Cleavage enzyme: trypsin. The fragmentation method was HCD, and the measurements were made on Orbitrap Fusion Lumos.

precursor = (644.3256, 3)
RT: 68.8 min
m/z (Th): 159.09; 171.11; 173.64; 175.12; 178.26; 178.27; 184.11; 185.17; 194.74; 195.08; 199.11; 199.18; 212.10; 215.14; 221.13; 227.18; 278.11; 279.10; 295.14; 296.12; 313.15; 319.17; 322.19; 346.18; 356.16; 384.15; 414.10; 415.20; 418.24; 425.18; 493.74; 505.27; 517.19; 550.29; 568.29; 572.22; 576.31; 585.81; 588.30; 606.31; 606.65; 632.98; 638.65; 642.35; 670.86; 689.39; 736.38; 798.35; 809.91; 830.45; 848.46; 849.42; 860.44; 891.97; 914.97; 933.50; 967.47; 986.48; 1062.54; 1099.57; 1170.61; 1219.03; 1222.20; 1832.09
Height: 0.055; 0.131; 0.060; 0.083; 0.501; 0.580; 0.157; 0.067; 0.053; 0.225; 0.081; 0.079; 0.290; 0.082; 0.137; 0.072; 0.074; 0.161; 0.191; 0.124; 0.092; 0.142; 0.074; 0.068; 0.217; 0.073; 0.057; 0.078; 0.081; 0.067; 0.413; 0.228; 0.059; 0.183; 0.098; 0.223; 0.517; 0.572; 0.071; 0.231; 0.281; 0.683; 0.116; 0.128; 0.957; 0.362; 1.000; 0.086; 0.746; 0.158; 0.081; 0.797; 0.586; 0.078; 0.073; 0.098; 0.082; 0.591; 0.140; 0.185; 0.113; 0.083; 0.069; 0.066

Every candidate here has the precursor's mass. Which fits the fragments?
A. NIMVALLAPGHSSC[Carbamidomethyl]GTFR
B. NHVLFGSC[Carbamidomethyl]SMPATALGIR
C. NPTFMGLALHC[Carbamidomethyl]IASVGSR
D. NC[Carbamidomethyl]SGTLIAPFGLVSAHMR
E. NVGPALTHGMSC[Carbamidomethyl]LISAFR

C - NPTFMGLALHC[Carbamidomethyl]IASVGSR.

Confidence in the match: 0.99
Peak identities:
ion	m/z
int(GL)	171.11
y1	175.12
a2	184.11
b2-NH3	195.08
int(PT)	199.11
b2	212.10
b3-H2O	295.14
b3-NH3	296.12
b3	313.15
y3	319.17
int(ALH)	322.19
int(PTF)	346.18
y4	418.24
y9++	493.74
y5	505.27
y10++	550.29
y6	576.31
y11++	585.81
y17+++	606.31
y17+++ 13C	606.65
prec-NH3+++	638.65
y12++	642.35
y13++	670.86
y7	689.39
y14++	736.38
y15++	809.91
y8	849.42
y16++	860.44
y9	986.48
y10	1099.57
y11	1170.61